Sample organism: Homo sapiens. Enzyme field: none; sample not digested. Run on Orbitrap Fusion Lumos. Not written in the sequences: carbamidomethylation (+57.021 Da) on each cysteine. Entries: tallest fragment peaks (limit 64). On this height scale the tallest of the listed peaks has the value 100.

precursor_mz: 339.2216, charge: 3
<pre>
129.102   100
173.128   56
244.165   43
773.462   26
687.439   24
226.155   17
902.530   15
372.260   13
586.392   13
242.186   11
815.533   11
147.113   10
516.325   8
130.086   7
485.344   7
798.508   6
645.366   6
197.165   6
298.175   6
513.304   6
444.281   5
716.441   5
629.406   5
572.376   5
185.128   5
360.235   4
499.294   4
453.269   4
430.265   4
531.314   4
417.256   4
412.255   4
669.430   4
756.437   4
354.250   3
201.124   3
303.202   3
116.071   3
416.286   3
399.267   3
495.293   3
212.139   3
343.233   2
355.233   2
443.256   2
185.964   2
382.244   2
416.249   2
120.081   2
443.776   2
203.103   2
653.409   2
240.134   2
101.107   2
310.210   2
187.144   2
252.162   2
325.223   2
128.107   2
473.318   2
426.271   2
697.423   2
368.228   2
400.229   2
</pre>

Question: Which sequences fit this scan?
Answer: SLKTTLKPK (0.99)

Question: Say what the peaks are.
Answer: 147.113 is y1, 244.165 is y2, 372.260 is y3, 485.344 is y4, 586.392 is y5, 687.439 is y6, 815.533 is y7, 310.210 is y8^3, 201.124 is b2, 430.265 is b4, 531.314 is b5, 129.102 is y1-H2O, 130.086 is y1-NH3, 226.155 is y2-H2O, 354.250 is y3-H2O, 355.233 is y3-NH3, 669.430 is y6-H2O, 798.508 is y7-NH3, 399.267 is y7-H2O^2, 412.255 is b4-H2O, 513.304 is b5-H2O, 426.271 is b8-H2O^2, 173.128 is a2, 203.103 is internal-TT, 242.186 is internal-LK, 325.223 is internal-LKT-H2O, 343.233 is internal-LKT, 444.281 is internal-LKTT, 101.107 is immonium K